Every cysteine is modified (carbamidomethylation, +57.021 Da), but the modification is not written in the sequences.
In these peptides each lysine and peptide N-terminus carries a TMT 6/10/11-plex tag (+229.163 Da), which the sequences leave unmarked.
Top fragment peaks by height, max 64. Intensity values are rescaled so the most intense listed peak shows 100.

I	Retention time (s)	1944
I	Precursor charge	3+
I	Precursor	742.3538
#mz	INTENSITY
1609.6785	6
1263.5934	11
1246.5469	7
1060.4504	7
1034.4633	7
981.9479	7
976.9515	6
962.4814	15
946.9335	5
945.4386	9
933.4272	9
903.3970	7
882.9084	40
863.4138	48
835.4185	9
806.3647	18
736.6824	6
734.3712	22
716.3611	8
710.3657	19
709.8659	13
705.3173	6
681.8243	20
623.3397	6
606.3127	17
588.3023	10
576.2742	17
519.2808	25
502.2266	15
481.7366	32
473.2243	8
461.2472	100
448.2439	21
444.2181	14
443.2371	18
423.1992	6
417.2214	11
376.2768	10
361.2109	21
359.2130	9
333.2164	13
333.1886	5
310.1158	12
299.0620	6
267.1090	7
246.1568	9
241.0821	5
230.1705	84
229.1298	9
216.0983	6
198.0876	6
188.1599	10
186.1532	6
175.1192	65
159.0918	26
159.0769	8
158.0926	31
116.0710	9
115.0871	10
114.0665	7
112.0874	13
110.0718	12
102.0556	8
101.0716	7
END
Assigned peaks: {"101.0716": "Imm-Q", "102.0556": "Imm-E", "112.0874": "Imm-R-17", "158.0926": "y1-17", "159.0769": "int. SA", "159.0918": "Imm-W", "175.1192": "y1", "198.0876": "int. SQ-18", "216.0983": "int. SQ", "229.1298": "y2-17", "230.1705": "cleaved tag", "246.1568": "y2", "333.1886": "y3", "333.2164": "a1", "361.2109": "b1", "443.2371": "y4-18", "444.2181": "y4-17", "448.2439": "b2", "461.2472": "y4", "473.2243": "y8-17^2", "481.7366": "y8^2", "502.2266": "int. DRTE", "519.2808": "b3", "576.2742": "y5", "588.3023": "b4-18", "606.3127": "b4", "681.8243": "y11^2", "705.3173": "y6", "716.3611": "b5-18", "734.3712": "b5", "736.6824": "precursor-17^3", "806.3647": "y7", "835.4185": "a6", "863.4138": "b6", "882.9084": "b13^2", "946.9335": "b14^2", "962.4814": "b7", "981.9479": "b15-17^2", "1263.5934": "b9"}
Peptide call: MSASQEVWDRTEDQSAR
Conf.: almost certain, 99%
Other contenders: none
Modifications: only the fixed ones
Precursor error: +0.6 ppm
Matched intensity: 79%
Cleavages seen: 15 of 16
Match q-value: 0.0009
Organism: Mus musculus
Measured neutral mass: 2224.040 Da
Residues the ladder does not order: W8-D9

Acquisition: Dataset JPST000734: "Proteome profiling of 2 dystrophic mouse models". The material is from Mus musculus. Sample details: strain: C57BL/6 background; material: tibialis anterior muscle; health: mixed: healthy and Duchenne muscular dystrophy models; multiplexed genotypes: wild type, mdx, mdx52 (3 mice each); fraction: IEF fraction 32. Digestion of the proteins employed trypsin. Instrument: Q Exactive; fragmentation: HCD.